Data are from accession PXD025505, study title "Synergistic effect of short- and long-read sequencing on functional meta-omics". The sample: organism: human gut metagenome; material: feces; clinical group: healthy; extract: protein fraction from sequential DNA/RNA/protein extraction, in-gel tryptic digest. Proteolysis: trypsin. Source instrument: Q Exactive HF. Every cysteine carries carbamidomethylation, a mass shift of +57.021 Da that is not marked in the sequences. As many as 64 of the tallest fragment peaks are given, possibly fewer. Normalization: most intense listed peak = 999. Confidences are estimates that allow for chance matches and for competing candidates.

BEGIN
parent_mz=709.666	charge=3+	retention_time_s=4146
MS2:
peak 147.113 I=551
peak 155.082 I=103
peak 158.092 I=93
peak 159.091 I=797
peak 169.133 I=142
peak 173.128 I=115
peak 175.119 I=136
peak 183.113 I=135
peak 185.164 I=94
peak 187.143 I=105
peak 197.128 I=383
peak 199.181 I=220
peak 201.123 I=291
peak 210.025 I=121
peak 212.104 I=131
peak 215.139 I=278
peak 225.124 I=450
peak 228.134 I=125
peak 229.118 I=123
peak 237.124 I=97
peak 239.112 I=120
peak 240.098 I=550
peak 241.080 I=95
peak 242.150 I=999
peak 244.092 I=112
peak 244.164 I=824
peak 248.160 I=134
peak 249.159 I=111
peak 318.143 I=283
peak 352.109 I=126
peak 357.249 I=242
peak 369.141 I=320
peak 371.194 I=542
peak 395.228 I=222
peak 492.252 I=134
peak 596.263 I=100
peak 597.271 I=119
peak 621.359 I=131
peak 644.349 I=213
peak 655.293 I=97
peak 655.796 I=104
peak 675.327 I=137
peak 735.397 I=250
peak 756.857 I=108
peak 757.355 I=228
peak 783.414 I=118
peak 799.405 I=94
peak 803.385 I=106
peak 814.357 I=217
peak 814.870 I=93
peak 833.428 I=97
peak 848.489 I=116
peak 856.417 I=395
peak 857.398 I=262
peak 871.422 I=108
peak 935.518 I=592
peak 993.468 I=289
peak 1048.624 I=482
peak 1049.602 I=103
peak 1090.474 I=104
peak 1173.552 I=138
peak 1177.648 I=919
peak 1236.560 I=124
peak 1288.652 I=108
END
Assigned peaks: 147.11 is y_1 | 239.11 is b_2-H2O | 240.10 is b_2-NH3 | 248.16 is y_2 | 369.14 is b_3-NH3 | 371.19 is QEI internal | 395.23 is y_3 | 596.26 is b_5-H2O | 597.27 is b_5-H2O 13C | 655.29 is b_11-H2O²⁺ | 655.80 is b_11-H2O²⁺ 13C | 675.33 is y_12²⁺ | 756.86 is y_13²⁺ | 757.36 is y_13²⁺ 13C | 856.42 is y_8 | 993.47 is y_9 | 1236.56 is y_11
Shortlist:
  QQEIDYLNEHGFAADFTK picked at isotope +1, 0.70
  QEEIDYLNEHGFAADFTK, 0.20